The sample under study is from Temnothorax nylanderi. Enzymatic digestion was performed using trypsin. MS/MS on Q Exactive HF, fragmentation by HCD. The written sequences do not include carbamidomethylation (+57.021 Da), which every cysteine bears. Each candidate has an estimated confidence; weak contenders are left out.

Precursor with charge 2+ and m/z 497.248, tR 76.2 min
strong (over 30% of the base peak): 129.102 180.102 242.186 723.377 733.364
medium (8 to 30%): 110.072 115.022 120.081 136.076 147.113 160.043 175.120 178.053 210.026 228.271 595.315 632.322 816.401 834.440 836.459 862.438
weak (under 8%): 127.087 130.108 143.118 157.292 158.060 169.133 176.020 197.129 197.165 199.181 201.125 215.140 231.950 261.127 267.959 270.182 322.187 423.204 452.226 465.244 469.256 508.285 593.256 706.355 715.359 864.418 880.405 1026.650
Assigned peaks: 175.120 is y1; 322.187 is y2; 469.256 is y3; 632.322 is y4; 733.364 is y5; 880.405 is y6; 261.127 is b2; 452.226 is y3-NH3; 715.359 is y5-H2O; 816.401 is y6-CH4SO; 197.129 is b2-CH4SO; 120.081 is Imm-F; 136.076 is Imm-Y
Assignment: IM(+15.99)TYFFR (almost certain)
Elemental formula: C48H68N10O11S; Calculated mass: 992.4790 Da; Backbone bonds with an ion: 6 of 6; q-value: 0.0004; Measured neutral mass: 992.481 Da